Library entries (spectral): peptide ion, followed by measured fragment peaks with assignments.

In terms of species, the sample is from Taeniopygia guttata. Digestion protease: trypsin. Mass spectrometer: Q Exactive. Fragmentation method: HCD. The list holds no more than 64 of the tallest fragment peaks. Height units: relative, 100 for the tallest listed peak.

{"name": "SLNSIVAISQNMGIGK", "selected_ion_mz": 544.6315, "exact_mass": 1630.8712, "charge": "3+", "moz": [119.049, 120.081, 129.102, 130.065, 130.086, 133.086, 136.076, 141.102, 143.118, 147.113, 157.133, 159.092, 171.113, 173.128, 175.119, 185.128, 185.164, 186.124, 187.108, 197.128, 199.181, 201.123, 202.082, 204.134, 213.160, 215.139, 216.098, 227.175, 228.135, 233.130, 233.165, 235.117, 239.114, 246.090, 251.102, 290.160, 297.157, 303.112, 315.165, 317.217, 330.138, 352.197, 371.228, 374.241, 376.148, 384.188, 402.199, 414.236, 479.259, 484.326, 497.274, 505.282, 515.279, 564.279, 613.365, 614.349, 619.322, 667.382, 730.355, 747.380, 817.390, 834.414, 947.489, 1018.539], "i": [6, 48, 36, 7, 15, 6, 44, 6, 8, 22, 15, 6, 8, 100, 14, 6, 13, 12, 6, 6, 8, 32, 13, 49, 8, 8, 16, 6, 7, 11, 6, 13, 13, 7, 7, 6, 15, 9, 24, 11, 5, 8, 6, 20, 13, 13, 7, 6, 9, 12, 14, 14, 6, 10, 8, 6, 25, 6, 11, 8, 8, 47, 7, 10], "annotation": ["", "", "y(1)-H2O", "", "y(1)-NH3", "", "", "", "internal VA-CO", "y(1)", "internal AI-CO", "", "internal VA", "a(2)", "", "internal AI", "internal IV-CO", "y(2)-H2O", "y(2)-NH3", "", "", "b(2)", "internal NS", "y(2)", "internal IV", "", "internal SQ", "", "internal LN", "", "", "", "", "internal NM", "", "", "b(3)-H2O", "internal NMG", "b(3)", "y(3)", "internal SQN", "", "internal SIVA", "y(4)", "", "b(4)-H2O", "b(4)", "internal NSIV", "", "", "b(5)-H2O", "y(5)", "b(5)", "", "", "b(6)", "y(6)", "b(7)-H2O", "y(7)-NH3", "y(7)", "y(8)-NH3", "y(8)", "y(9)", "y(10)"]}
Est. probability: 99%

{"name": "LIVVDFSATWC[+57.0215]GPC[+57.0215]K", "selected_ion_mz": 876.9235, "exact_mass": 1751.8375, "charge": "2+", "moz": [121.084, 129.102, 130.064, 130.087, 136.075, 143.117, 147.113, 155.081, 159.091, 171.113, 171.149, 175.118, 185.164, 188.103, 197.128, 199.144, 199.180, 212.103, 213.159, 214.117, 215.103, 216.097, 227.149, 227.175, 227.195, 235.107, 254.149, 258.091, 261.161, 263.102, 281.222, 288.133, 307.143, 314.170, 315.110, 325.187, 326.244, 332.125, 362.169, 376.186, 386.184, 404.196, 443.208, 461.217, 478.262, 489.268, 530.244, 540.335, 604.218, 621.247, 662.327, 807.323, 899.636, 908.373, 979.413, 1048.441, 1066.442, 1128.013, 1213.514, 1310.525, 1328.540, 1409.594, 1427.602, 1526.674], "i": [1, 7, 2, 2, 2, 1, 6, 2, 3, 2, 16, 7, 3, 2, 2, 7, 76, 1, 6, 2, 1, 2, 2, 100, 2, 5, 5, 2, 1, 2, 2, 2, 2, 13, 2, 2, 35, 2, 2, 2, 2, 13, 2, 31, 1, 2, 1, 2, 2, 25, 12, 18, 2, 16, 16, 2, 27, 2, 20, 2, 31, 1, 23, 15], "annotation": ["", "y(1)-H2O", "", "y(1)-NH3", "", "", "y(1)", "internal GP", "immonium W", "", "internal VV-CO", "", "internal IV-CO", "", "", "internal VV", "a(2)", "", "internal IV", "", "internal VD", "", "", "b(2)", "", "internal FS", "", "internal PC[+57.0215]", "", "internal DF", "", "internal TW", "y(2)", "internal VVD", "internal C[+57.0215]GP", "", "b(3)", "", "internal VDF", "", "y(3)-H2O", "y(3)", "y(4)-H2O", "y(4)", "", "", "", "b(5)", "y(5)-NH3", "y(5)", "", "y(6)", "", "y(7)", "y(8)", "y(9)-H2O", "y(9)", "", "y(10)", "y(11)-H2O", "y(11)", "y(12)-H2O", "y(12)", "y(13)"]}
Est. probability: 99%